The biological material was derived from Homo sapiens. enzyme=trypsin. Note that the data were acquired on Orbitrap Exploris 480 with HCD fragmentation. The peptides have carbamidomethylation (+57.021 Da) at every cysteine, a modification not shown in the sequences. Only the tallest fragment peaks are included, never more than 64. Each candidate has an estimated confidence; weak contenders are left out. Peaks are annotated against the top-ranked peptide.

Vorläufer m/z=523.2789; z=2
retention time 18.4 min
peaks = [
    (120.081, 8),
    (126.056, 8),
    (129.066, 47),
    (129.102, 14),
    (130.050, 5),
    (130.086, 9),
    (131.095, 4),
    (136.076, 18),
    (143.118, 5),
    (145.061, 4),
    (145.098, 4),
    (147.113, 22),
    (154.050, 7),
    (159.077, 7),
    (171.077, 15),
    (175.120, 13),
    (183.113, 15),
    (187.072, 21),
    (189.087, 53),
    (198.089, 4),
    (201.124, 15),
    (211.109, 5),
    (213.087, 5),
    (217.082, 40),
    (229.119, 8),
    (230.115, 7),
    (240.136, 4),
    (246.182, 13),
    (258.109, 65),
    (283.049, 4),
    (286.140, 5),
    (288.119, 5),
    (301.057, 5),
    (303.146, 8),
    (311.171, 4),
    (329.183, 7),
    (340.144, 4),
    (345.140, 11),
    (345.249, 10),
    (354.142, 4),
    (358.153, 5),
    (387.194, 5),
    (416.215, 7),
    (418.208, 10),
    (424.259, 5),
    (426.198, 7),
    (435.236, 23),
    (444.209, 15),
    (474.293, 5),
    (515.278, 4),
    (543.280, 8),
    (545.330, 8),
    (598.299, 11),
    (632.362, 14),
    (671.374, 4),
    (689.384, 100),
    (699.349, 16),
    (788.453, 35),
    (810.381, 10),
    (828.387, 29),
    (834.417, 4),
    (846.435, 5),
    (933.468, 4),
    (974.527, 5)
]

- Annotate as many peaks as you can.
  m/z 147.113: y1
m/z 246.182: y2
m/z 345.249: y3
m/z 474.293: y4
m/z 545.330: y5
m/z 632.362: y6
m/z 689.384: y7
m/z 788.453: y8
m/z 129.066: b2
m/z 258.109: b3
m/z 129.102: y1-H2O
m/z 130.086: y1-NH3
m/z 671.374: y7-H2O
m/z 230.115: a3
m/z 145.061: internal GS
m/z 159.077: internal SA
m/z 187.072: internal GE
m/z 201.124: internal EV-CO
m/z 211.109: internal EV-H2O
m/z 229.119: internal EV
m/z 286.140: internal GEV
m/z 288.119: internal SAE
m/z 345.140: internal GSAE

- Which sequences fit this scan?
  AGEVGSAEVVK
How sure: almost certain, 99%

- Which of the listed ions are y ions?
  y1, y2, y3, y4, y5, y6, y7 and y8.

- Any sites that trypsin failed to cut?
  Count: 0.

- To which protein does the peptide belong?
  Adenosine deaminase (ADA, P00813), residues 215 to 225.